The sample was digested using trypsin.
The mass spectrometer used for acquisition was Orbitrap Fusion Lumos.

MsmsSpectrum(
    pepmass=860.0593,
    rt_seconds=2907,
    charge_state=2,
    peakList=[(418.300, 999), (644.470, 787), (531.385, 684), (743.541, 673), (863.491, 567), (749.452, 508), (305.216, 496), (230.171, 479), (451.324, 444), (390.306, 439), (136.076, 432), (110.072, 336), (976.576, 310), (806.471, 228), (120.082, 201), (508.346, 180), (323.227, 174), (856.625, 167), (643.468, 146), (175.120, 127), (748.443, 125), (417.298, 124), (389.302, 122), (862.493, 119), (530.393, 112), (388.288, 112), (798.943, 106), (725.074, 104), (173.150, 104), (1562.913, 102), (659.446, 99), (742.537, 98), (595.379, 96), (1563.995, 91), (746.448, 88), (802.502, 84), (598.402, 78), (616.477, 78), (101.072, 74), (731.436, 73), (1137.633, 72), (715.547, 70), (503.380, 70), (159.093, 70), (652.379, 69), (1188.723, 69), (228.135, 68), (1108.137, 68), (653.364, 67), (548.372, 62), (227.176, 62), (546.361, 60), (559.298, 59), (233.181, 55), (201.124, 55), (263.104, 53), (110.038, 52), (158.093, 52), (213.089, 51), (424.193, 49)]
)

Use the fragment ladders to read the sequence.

Neutral precursor mass: 1718.104 Da, from m/z 860.0593 at charge 2+.

y ions: C-terminus first, starting mass water plus a proton (19.018):
y1 451.324: +432.306 = K(+304.21)
y2 508.346: +57.022 = G
y3 595.379: +87.033 = S
y5 749.452: +154.073 = a gap consistent with G + P
y6 806.471: +57.019 = G
y7 863.491: +57.020 = G
y8 976.576: +113.085 = L/I
y10 1188.723: +212.147 = a gap consistent with L/I + V
How far from the last y ion to MH+? 530.39 = tentatively L/I + L/I, after taking off the terminal +304.21

b series | from N-terminus | start H+ (1.007):
b1 418.300: +417.293 = L/I with the terminal +304.21
b2 531.385: +113.085 = L/I
b3 644.470: +113.085 = L/I
b4 743.541: +99.071 = V
b5 856.625: +113.084 = L/I

These steps get as far as [TMTpro]-LLLVLGG{154.073}SGK[TMTpro], leaving the gaps open. L = Leu or Ile.

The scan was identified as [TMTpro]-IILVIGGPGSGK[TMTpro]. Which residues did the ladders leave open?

- PG: calculated 154.074, observed 154.073
Total: 1718.095 Da calculated, 1718.104 Da from the precursor.

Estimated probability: 99%
Peak assignments: 227.176: int. IL; 228.135: int. IGG; 305.216: tag ion; 390.306: a1; 418.300: b1; 451.324: y1; 508.346: y2; 531.385: b2; 595.379: y3; 616.477: a3; 644.470: b3; 715.547: a4; 731.436: y5-H2O; 743.541: b4; 749.452: y5; 806.471: y6; 856.625: b5; 863.491: y7; 976.576: y8; 1188.723: y10